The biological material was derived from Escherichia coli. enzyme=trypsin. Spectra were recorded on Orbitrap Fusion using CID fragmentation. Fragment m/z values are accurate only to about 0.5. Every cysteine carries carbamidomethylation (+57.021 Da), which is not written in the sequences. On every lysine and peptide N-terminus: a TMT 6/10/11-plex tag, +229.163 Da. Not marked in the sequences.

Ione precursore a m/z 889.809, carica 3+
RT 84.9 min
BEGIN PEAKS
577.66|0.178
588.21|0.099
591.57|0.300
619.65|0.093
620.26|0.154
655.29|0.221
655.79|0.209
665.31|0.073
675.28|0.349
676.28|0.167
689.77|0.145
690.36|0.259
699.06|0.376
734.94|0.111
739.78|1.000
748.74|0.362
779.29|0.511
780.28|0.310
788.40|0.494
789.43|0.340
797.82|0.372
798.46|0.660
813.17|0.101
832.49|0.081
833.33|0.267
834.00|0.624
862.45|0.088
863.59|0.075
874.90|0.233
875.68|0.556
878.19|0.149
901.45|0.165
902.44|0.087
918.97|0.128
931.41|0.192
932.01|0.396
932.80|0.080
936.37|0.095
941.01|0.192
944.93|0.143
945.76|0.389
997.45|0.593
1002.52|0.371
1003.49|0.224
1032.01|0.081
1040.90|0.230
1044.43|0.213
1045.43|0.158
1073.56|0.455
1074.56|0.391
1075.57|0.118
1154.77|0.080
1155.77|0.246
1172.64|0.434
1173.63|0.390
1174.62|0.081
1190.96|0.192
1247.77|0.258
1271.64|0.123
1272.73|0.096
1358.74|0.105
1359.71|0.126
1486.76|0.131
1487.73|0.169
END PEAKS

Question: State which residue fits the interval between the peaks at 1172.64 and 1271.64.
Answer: A difference of 99.00 is observed; it matches valine (V), residue mass 99.07.

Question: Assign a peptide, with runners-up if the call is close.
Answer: ANYSNPPAHGASVVATILSNDALR [very high, 99%]

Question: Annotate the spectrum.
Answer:
  588.21 y5
  675.28 y6
  788.40 y7
  901.45 y8
  1002.52 y9
  1073.56 y10
  1172.64 y11
  1271.64 y12
  1358.74 y13
  1486.76 y15
  944.93 y19++
  665.31 b4
  779.29 b5
  1044.43 b8
  591.57 b9++
  655.29 b11++
  699.06 b12++
  748.74 b13++
  797.82 b14++
  833.33 b15++
  997.45 b18++
  689.77 b12-H2O++
  874.90 b16-H2O++
  676.28 y6 M+1
  780.28 b5 M+1
  902.44 y8 M+1
  1003.49 y9 M+1
  1074.56 y10 M+1
  1173.63 y11 M+1
  1272.73 y12 M+1